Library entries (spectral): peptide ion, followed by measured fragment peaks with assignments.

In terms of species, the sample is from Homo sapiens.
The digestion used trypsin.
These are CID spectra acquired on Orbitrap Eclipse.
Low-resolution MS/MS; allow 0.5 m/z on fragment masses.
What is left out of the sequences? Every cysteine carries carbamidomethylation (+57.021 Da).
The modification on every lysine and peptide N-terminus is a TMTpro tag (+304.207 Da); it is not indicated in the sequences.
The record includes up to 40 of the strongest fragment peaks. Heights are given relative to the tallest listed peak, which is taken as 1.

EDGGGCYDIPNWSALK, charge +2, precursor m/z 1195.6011
<peaks>
1119.7/1.000 y7
1271.5/0.771 b9
1158.5/0.597 b8
1232.7/0.315 y8
1082.6/0.208
1120.7/0.194 y7 13C
1841.9/0.171 y14
1272.5/0.162 b9 13C
1159.5/0.146 b8 13C
1177.5/0.138
1064.6/0.125
549.3/0.118 b2
1939.8/0.108 b15
451.3/0.107 y1
1118.6/0.099
1167.7/0.092
1066.6/0.092
722.5/0.085 y4
1178.6/0.080
908.6/0.078 y5
1668.7/0.078 b12
1141.6/0.074
1233.7/0.063 y8 13C
983.6/0.063
635.5/0.062 y3
1087.4/0.061
564.4/0.060 y2
1842.8/0.059 y14 13C
1081.7/0.057
1243.5/0.057 a9
1482.8/0.057 b11
1472.1/0.055
1122.1/0.052
1174.4/0.052
1114.7/0.052
1160.4/0.051
1046.9/0.051
1102.6/0.051 y7-17
1151.5/0.049
1013.8/0.049
</peaks>
ID confidence: high

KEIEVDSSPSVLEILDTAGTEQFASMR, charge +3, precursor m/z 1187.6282
<peaks>
1011.7/1.000 b13(2+)
1068.2/0.886 b14(2+)
1026.5/0.663 y9
1124.9/0.590 b15(2+)
1313.6/0.519 y12
947.1/0.435 b12(2+)
1426.6/0.375 y13
1259.3/0.358 b18-18(2+)
1088.6/0.352
1097.5/0.323 y10
1473.7/0.309
1022.7/0.290
923.5/0.273
1061.1/0.267
661.8/0.266 b6(2+)
1027.6/0.266 y9 13C
1232.6/0.265 b17(2+)
1268.1/0.262 b18(2+)
881.4/0.261
1198.6/0.260 y11
748.9/0.253 b8(2+)
902.6/0.252
1152.5/0.249
890.6/0.233 b11(2+)
1266.7/0.223
1314.6/0.219 y12 13C
1296.6/0.217 b19(2+) or y12-17
1083.6/0.212
1123.6/0.201
1098.6/0.200 y10 13C
1710.7/0.200
1549.4/0.198 b23(2+)
1147.3/0.194
1082.6/0.193
1584.7/0.193 b24(2+)
1427.8/0.186 y13 13C
975.5/0.182 y18-18(2+)
1496.8/0.178 b8
1169.7/0.178
969.5/0.174 y8
</peaks>
ID confidence: high